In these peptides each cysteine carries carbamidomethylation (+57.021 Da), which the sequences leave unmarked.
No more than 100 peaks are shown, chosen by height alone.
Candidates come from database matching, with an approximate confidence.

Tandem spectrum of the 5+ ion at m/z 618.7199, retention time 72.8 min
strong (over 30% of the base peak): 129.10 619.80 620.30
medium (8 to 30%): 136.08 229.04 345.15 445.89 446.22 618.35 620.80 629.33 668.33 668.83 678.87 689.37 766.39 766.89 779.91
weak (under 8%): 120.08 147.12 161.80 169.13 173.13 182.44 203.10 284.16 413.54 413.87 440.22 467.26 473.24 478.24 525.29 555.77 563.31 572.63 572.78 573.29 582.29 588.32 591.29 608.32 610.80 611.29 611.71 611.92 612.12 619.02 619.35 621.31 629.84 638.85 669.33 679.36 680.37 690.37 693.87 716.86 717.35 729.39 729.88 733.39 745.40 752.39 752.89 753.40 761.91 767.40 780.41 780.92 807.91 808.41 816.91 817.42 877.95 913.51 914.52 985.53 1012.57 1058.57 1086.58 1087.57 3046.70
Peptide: KCDLHRLEEGPPVTTVLTREDGLKYY (90%)
Modifications: only the fixed ones; Cleavages seen: 11 of 25; Species: Homo sapiens; Neutral mass: 3088.563 Da; Order taken from the database: K1-E9, T18-L23
Annotated peaks: 136.08 Imm-Y, 203.10 int(TT), 345.15 y2, 413.54 b10+++, 413.87 b10+++ iso1, 445.89 b11+++, 446.22 b11+++ iso1, 473.24 y3, 478.24 b12+++, 572.78 y9++, 582.29 b9-H2O++, 591.29 b9++, 610.80 b10-H2O++, 611.29 b10-NH3++, 629.33 y10++, 668.33 b11++, 668.83 b11++ iso1, 669.33 b11++ iso2, 678.87 y11++, 679.36 y11++ iso1, 716.86 b12++, 717.35 b12++ iso1, 729.39 y12++, 729.88 y12++ iso1, 766.39 b13++, 766.89 b13++ iso1, 779.91 y13++, 780.41 y13++ iso1, 807.91 b14-H2O++, 808.41 b14-NH3++, 816.91 b14++, 877.95 y15++

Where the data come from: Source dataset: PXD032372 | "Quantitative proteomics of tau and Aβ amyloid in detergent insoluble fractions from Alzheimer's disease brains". organism=Homo sapiens. Sample conditions: material: frontal cortex; clinical group: Alzheimer's disease. The proteins had been digested by Lys-N. The spectra come from Orbitrap Eclipse, and fragmentation was by HCD.